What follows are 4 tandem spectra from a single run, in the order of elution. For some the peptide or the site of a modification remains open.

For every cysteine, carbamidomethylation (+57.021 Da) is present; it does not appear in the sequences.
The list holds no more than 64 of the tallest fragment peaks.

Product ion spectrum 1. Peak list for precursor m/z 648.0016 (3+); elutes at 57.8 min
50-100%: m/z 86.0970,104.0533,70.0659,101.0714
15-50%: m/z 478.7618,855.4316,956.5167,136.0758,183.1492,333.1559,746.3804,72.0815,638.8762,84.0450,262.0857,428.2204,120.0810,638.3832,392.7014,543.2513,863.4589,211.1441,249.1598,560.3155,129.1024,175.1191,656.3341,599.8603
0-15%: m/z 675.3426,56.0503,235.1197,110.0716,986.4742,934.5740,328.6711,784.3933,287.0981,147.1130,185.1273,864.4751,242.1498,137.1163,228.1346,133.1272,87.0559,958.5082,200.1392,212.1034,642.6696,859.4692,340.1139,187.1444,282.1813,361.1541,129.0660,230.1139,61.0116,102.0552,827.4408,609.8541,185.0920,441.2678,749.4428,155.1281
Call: RQ[Deamidated]EQIQAMPLADSQAVR
Assignment confidence: 50%
Other contenders: RQEQ[Deamidated]IQAMPLADSQAVR (prob. 45%)
These differ only in where the modification sits.
Taxon: Homo sapiens
Peaks accounted for for the first candidate: 175.1191 y1, 560.3155 y5, 675.3426 y6, 746.3804 y7, 859.4692 y8, 956.5167 y9, 478.7618 y9²⁺, 543.2513 b4, 656.3341 b5, 328.6711 b5²⁺, 784.3933 b6, 392.7014 b6²⁺, 855.4316 b7, 428.2204 b7²⁺, 986.4742 b8, 827.4408 a7, 183.1492 internal PL-CO, 185.1273 internal LA, 211.1441 internal PL, 242.1498 internal QI, 282.1813 internal PLA, 70.0659 imm(P), 72.0815 imm(V), 84.0450 imm(E-H2O), 86.0970 imm(L/I), 101.0714 imm(Q), 102.0552 imm(E), 104.0533 imm(M)

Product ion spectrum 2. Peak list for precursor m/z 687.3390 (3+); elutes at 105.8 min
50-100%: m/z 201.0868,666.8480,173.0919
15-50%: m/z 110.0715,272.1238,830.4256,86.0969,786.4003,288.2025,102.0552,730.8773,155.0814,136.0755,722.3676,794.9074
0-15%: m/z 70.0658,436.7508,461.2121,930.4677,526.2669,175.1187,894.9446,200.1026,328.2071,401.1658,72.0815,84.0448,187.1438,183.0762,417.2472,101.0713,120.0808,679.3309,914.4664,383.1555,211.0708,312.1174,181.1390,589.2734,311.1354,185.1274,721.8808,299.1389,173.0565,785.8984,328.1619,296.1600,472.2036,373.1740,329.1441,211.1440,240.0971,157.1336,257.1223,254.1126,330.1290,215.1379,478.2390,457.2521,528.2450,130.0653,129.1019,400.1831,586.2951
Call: AQ[Deamidated]AEAQQPTFDALRDELR
Assignment confidence: 99%
Other contenders: none in contention
Explained intensity: 75%; Taxon: Homo sapiens
Peaks accounted for: 175.1187 y1, 288.2025 y2, 417.2472 y3, 436.7508 y7²⁺, 666.8480 y11²⁺, 730.8773 y12²⁺, 794.9074 y13²⁺, 830.4256 y14²⁺, 894.9446 y15²⁺, 930.4677 y16²⁺, 201.0868 b2, 272.1238 b3, 401.1658 b4, 472.2036 b5, 722.3676 y12-NH3²⁺, 785.8984 y13-H2O²⁺, 786.4003 y13-NH3²⁺, 183.0762 b2-H2O, 254.1126 b3-H2O, 383.1555 b4-H2O, 173.0919 a2, 373.1740 a4, 157.1336 internal AL-CO, 185.1274 internal AL, 200.1026 internal AQ, 257.1223 internal QQ, 311.1354 internal EAQ-H2O, 312.1174 internal Q[Deamidated]AE-H2O, 328.1619 internal AQQ, 329.1441 internal EAQ, 330.1290 internal Q[Deamidated]AE, 400.1831 internal AEAQ, 70.0658 imm(P), 84.0448 imm(E-H2O), 86.0969 imm(L/I), 101.0713 imm(Q), 102.0552 imm(E), 120.0808 imm(F)

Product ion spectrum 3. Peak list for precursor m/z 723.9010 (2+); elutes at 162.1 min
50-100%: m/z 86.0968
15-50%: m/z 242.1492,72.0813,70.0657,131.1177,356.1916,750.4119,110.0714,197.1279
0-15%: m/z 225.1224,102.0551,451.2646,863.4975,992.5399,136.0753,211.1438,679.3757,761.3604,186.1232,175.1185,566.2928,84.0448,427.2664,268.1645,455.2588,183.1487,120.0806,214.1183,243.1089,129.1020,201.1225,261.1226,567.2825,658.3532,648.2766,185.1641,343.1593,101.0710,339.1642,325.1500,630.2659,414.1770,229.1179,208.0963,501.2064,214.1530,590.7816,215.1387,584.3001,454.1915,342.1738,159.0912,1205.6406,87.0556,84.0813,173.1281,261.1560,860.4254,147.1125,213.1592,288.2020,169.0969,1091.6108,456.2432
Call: LQNVQ[Deamidated]IALDYLR
Assignment confidence: 99%
Other contenders: none in contention
Explained intensity: 65%; Taxon: Homo sapiens
Peaks accounted for: 175.1185 y1, 288.2020 y2, 451.2646 y3, 566.2928 y4, 679.3757 y5, 750.4119 y6, 863.4975 y7, 992.5399 y8, 1091.6108 y9, 1205.6406 y10, 242.1492 b2, 356.1916 b3, 455.2588 b4, 584.3001 b5, 658.3532 y11-H2O²⁺, 225.1224 b2-NH3, 339.1642 b3-NH3, 214.1530 a2, 427.2664 a4, 186.1232 internal NV-CO, 201.1225 internal VQ[Deamidated]-CO, 214.1183 internal NV, 229.1179 internal VQ[Deamidated], 243.1089 internal QN, 342.1738 internal QNV, 343.1593 internal NVQ[Deamidated], 456.2432 internal NVQ[Deamidated]I, 72.0813 imm(V), 84.0448 imm(Q-NH3), 86.0968 imm(L/I), 87.0556 imm(N), 101.0710 imm(Q), 136.0753 imm(Y)

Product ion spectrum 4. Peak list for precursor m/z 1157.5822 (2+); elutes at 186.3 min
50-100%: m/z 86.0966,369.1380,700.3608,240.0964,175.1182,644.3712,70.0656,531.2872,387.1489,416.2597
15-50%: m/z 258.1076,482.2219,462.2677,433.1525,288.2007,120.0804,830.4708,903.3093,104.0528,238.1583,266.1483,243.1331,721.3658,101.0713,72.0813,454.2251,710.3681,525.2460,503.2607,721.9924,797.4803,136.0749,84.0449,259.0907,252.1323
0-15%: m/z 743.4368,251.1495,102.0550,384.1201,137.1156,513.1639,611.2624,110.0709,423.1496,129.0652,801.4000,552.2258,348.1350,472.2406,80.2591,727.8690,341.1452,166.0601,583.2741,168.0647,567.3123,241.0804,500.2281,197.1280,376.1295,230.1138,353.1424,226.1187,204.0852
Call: EQELQ[Deamidated]QTLQQEQSVLDQLR
Assignment confidence: 35%
Other contenders: EQELQQTLQ[Deamidated]QEQSVLDQLR (prob. 25%); EQELQQTLQQ[Deamidated]EQSVLDQLR (prob. 15%); EQELQQ[Deamidated]TLQQEQSVLDQLR (prob. 10%)
These differ only in where the modification sits.
Taxon: Homo sapiens
Peaks accounted for for the first candidate: 175.1182 y1, 288.2007 y2, 416.2597 y3, 531.2872 y4, 644.3712 y5, 743.4368 y6, 830.4708 y7, 258.1076 b2, 387.1489 b3, 500.2281 b4, 240.0964 b2-H2O, 241.0804 b2-NH3, 369.1380 b3-H2O, 482.2219 b4-H2O, 611.2624 b5-H2O, 102.0550 a1, 230.1138 a2, 472.2406 a4, 243.1331 internal EL, 72.0813 imm(V), 84.0449 imm(E-H2O), 86.0966 imm(L/I), 101.0713 imm(Q)

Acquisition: The sample is from Homo sapiens. Conditions of this sample: strain: U2OS; material: cells; method: SILAC labelling, Q Exactive. Proteolysis: trypsin. The fragmentation method was HCD.